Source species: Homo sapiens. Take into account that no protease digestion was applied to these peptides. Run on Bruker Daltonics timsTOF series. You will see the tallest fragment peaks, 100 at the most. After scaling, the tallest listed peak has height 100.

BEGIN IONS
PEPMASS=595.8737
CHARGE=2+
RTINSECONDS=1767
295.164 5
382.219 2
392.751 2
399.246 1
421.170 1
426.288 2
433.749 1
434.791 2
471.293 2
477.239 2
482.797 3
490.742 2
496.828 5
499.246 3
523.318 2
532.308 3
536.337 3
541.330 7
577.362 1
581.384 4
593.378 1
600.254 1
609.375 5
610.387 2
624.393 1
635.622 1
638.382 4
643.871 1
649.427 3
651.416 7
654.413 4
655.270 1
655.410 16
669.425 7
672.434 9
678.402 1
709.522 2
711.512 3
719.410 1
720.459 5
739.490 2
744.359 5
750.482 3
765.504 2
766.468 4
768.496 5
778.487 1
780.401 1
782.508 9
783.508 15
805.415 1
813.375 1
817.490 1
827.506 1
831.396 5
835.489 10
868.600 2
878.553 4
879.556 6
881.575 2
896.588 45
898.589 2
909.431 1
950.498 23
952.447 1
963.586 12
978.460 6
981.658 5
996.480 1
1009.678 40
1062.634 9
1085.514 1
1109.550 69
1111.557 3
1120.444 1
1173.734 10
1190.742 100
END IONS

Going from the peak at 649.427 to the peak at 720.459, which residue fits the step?
Gap: 71.032 | Match: alanine (A) | Residue mass: 71.037

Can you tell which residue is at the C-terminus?
It is tyrosine (Y).

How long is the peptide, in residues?
Residues: 10.

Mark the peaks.
295.164 y2; 536.337 y4; 649.427 y5; 720.459 y6; 835.489 y7; 963.586 y8; 1062.634 y9; 471.293 b4; 655.410 b6; 783.508 b7; 896.588 b8; 1009.678 b9; 817.490 y7-H2O; 523.318 y9-NH3²⁺; 638.382 b6-NH3; 765.504 b7-H2O; 766.468 b7-NH3; 879.556 b8-NH3; 496.828 b9-NH3²⁺; 868.600 a8; 1190.742 p

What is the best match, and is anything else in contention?
KVKDALKLLY
Match confidence: secure

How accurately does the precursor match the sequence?
Theory gives m/z 595.8790; the error is then -8.9 ppm.

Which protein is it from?
Suppressor of tumorigenicity 14 protein (ST14, Q9Y5Y6), residues 119 to 128.

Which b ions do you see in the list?
b4, b6, b7, b8 and b9.

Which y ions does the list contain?
y2, y4, y5, y6, y7, y8 and y9.